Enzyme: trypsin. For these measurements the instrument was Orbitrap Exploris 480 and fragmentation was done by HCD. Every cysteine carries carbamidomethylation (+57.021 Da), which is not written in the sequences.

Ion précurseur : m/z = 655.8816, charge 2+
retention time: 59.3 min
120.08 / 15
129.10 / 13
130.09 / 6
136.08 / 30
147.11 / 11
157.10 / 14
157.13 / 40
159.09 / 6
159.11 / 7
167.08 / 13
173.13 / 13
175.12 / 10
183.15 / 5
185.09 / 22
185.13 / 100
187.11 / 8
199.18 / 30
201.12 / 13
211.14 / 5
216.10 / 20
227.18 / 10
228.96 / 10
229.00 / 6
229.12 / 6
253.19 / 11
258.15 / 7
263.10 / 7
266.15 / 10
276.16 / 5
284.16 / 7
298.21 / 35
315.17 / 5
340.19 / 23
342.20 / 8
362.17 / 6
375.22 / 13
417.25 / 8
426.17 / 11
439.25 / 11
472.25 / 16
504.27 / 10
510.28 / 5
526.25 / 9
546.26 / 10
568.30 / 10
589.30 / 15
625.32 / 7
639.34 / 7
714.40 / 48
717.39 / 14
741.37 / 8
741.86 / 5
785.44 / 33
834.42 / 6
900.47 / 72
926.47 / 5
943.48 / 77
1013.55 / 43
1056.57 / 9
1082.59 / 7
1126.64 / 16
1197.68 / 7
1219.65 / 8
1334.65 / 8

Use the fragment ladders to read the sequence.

Neutral mass 1309.749 Da (precursor m/z 655.8816, 2+).

y ions in order from the C-terminus, measured from water plus a proton (19.018):
y1 147.11: +128.09 = K
y2 276.16: +129.05 = E
y3 375.22: +99.06 = V
y4 504.27: +129.05 = E
y6 714.40: +210.13 = maybe L/I + P; order not shown
y7 785.44: +71.04 = A
y8 900.47: +115.03 = D
y9 1013.55: +113.08 = L/I
y10 1126.64: +113.09 = L/I
y11 1197.68: +71.04 = A
Beyond the last y ion, up to the whole peptide (MH+): 113.08 = L/I

b ladder, read from the N-terminal end, beginning with a proton (1.007):
b2 185.13: +184.12 = maybe A + L/I; order not shown
b3 298.21: +113.08 = L/I

Putting the steps together: LALLDA<210.13>EVEK. This is not a full sequence. L is written for L/I.

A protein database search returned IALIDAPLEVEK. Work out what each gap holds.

210.13 = PL (calculated 210.137)
Calculated mass 1309.749 Da; observed 1309.749 Da.

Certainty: secure
What each peak is: y1-H2O (129.10); y1-NH3 (130.09); y1 (147.11); a2 (157.13); internal PL-CO (183.15); b2 (185.13); internal LI-CO (199.18); internal ID-CO (201.12); internal PL (211.14); internal LI (227.18); internal ID (229.12); y2-H2O (258.15); y2 (276.16); b3 (298.21); internal PLE (340.19); internal LID (342.20); y3 (375.22); y4 (504.27); internal PLEVE (568.30); y6 (714.40); y7 (785.44); y8 (900.47); y9 (1013.55); y10 (1126.64); y11 (1197.68)